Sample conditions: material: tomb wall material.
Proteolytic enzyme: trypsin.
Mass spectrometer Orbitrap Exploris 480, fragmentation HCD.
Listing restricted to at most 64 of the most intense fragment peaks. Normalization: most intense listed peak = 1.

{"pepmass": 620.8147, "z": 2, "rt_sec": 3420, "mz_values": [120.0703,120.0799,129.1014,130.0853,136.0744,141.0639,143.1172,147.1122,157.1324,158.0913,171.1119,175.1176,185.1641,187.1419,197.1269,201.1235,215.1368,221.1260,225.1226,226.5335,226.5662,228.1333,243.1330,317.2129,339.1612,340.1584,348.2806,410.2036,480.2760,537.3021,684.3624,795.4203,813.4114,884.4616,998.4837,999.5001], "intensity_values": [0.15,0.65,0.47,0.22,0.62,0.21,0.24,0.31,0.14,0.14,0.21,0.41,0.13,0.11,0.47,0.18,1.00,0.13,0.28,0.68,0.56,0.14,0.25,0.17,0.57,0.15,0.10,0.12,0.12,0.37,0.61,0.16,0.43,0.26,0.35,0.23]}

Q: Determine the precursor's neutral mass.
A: Computed: 1239.615 Da. Method: (m/z − 1.00728) × 2.

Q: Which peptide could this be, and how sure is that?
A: ELNAEFGYGIK 99%

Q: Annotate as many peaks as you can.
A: 147.1122 [y1]; 317.2129 [y3]; 480.2760 [y4]; 537.3021 [y5]; 684.3624 [y6]; 813.4114 [y7]; 884.4616 [y8]; 998.4837 [y9]; 243.1330 [b2]; 129.1014 [y1-H2O]; 130.0853 [y1-NH3]; 225.1226 [b2-H2O]; 339.1612 [b3-H2O]; 410.2036 [b4-H2O]; 215.1368 [a2]; 143.1172 [internal GI-CO]; 171.1119 [internal GI]; 228.1333 [internal LN]; 120.0799 [imm F]; 136.0744 [imm Y]

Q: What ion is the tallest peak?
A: Ion a2 is the peak at m/z 215.1368: the first 2 residues (EL), charge 1+, minus CO.